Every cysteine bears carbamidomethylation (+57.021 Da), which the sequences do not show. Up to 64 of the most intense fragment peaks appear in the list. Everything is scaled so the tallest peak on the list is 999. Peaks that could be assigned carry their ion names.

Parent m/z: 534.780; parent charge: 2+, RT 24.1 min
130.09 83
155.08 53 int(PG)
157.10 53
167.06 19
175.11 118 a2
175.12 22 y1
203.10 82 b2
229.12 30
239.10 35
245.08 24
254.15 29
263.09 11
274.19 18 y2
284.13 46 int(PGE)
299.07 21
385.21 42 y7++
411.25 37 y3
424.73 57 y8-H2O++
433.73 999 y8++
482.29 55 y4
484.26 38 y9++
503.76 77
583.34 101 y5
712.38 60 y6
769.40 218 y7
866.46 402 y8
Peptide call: TTPGETAHVR (prob. 99%)
Calculated monoisotopic mass: 1067.5360 Da
Matched intensity: 86%
Species: Homo sapiens
Neutral mass: 1067.545 Da

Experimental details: Sample organism: Homo sapiens. Fragmented using HCD.